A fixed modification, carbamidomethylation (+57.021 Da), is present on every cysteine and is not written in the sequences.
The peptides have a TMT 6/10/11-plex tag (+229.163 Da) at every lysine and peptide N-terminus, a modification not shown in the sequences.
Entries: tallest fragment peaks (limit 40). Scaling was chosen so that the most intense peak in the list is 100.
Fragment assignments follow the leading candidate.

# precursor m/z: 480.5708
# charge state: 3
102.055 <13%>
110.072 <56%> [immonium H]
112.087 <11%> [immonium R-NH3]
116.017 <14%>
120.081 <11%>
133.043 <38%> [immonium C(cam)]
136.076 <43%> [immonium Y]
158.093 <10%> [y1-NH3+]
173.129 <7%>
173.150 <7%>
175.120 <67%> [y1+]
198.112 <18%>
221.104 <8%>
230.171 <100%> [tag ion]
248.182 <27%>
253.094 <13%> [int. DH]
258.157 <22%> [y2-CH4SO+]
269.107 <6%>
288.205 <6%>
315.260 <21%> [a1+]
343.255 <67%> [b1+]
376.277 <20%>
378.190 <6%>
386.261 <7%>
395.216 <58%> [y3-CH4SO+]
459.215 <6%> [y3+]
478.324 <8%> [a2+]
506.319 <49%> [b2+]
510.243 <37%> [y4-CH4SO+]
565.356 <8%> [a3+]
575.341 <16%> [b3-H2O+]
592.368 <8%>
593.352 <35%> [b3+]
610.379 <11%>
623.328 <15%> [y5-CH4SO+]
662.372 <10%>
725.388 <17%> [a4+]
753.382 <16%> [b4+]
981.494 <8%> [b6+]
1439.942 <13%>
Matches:
1) LYSCLDHM(ox)R: 0.99
Modified residues: oxidation on M8; Calculated mass: 1438.6900 Da; Protein match: HBS1-like protein (HBS1L, Q9Y450); Position in protein: 81-89

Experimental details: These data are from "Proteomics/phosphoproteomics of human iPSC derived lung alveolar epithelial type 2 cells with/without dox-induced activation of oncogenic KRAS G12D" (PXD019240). The sample originates from Homo sapiens. Proteins were subjected to digestion with trypsin. Note that the instrument was Q Exactive HF-X. Processing: isotope clusters collapsed and converted to charge 1; other peaks left as measured.